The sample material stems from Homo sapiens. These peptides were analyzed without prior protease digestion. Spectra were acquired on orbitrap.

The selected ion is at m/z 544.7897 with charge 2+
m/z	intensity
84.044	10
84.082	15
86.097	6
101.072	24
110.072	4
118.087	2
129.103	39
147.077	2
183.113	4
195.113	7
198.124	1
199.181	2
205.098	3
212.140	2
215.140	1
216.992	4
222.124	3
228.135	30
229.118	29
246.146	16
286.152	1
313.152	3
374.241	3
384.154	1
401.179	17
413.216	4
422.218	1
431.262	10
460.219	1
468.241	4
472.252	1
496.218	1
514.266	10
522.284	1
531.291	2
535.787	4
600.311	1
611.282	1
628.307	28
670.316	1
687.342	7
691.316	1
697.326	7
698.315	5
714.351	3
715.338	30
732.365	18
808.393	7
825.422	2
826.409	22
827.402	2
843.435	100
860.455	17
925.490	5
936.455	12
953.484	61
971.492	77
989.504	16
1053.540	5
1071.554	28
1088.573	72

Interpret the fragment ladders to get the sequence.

The precursor, m/z 544.7897 with charge state 2+, has neutral mass 1087.565 Da.

y ladder from the C-terminus, baseline water + proton = 19.018:
y1 118.087: +99.069 = V
y2 246.146: +128.059 = Q
y3 374.241: +128.095 = K
Last y ion to MH+: 714.33 = residues not identified by this step

b series, reading in from the N-terminus, initial value a proton (1.007):
b2 286.152: +285.145 = maybe E + R, or V + W; order not shown
b3 401.179: +115.027 = D
b4 514.266: +113.087 = L/I
b5 628.307: +114.041 = N
b6 715.338: +87.031 = S
b7 843.435: +128.097 = K
b8 971.492: +128.057 = Q
From the last b ion to the whole peptide (MH+, less water): 99.07 = V

What the steps support is [gap 285.145]DLNSKQV; they leave the rest open. Mass does not tell L from I, so L stands for either.

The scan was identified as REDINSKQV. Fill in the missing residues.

RE weighs 285.144, for the gap of 285.145.
The whole peptide comes to 1087.562 Da, against 1087.565 measured.

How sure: firm, 99%
What each peak is:
118.087 y1
246.146 y2
374.241 y3
286.152 b2
401.179 b3
514.266 b4
628.307 b5
715.338 b6
843.435 b7
422.218 b7^2
971.492 b8
228.135 y2-H2O
229.118 y2-NH3
384.154 b3-NH3
611.282 b5-NH3
697.326 b6-H2O
698.315 b6-NH3
825.422 b7-H2O
826.409 b7-NH3
413.216 b7-H2O^2
953.484 b8-H2O
600.311 a5
687.342 a6
535.787 precursor-H2O^2
1088.573 precursor
84.044 imm. E-H2O
84.082 imm. K-NH3
86.097 imm. L/I
101.072 imm. Q